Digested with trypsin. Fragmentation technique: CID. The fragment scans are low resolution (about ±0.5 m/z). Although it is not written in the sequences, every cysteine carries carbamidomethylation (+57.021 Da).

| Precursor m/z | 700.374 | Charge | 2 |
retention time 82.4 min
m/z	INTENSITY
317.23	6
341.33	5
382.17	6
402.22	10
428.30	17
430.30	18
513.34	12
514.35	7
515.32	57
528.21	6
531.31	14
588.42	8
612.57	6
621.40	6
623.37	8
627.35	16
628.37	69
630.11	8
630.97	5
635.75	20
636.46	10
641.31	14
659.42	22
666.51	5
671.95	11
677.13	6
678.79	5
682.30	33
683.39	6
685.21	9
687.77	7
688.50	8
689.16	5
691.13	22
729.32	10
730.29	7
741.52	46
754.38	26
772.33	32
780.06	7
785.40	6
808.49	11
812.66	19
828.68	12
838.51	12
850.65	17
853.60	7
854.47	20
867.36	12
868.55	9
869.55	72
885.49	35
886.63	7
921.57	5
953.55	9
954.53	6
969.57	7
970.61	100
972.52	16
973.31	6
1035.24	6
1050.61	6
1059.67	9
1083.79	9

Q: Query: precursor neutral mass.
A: That works out to 1398.733 Da: (m/z − 1.00728) × 2.

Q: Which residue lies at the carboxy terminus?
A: Arginine, i.e. R.

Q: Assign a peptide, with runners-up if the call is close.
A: GGSDITGAIISSGVR[+10.0083] (99%)

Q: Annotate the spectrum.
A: 317.23 is b(4) | 341.33 is y(3) | 402.22 is a(5) | 428.30 is y(4) | 430.30 is b(5) | 513.34 is b(6)-H2O | 515.32 is y(5) | 531.31 is b(6) | 588.42 is b(7) | 628.37 is y(6) | 641.31 is b(8)-H2O | 659.42 is b(8) | 671.95 is y(14)++ | 741.52 is y(7) | 754.38 is b(9)-H2O | 772.33 is b(9) | 812.66 is y(8) | 869.55 is y(9) | 885.49 is b(10) | 886.63 is b(10) isotope | 953.55 is y(10)-NH3 | 970.61 is y(10) | 972.52 is b(11) | 1059.67 is b(12) | 1083.79 is y(11)

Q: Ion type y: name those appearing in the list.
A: y3, y4, y5, y6, y7, y8, y9, y10, y11 and y14.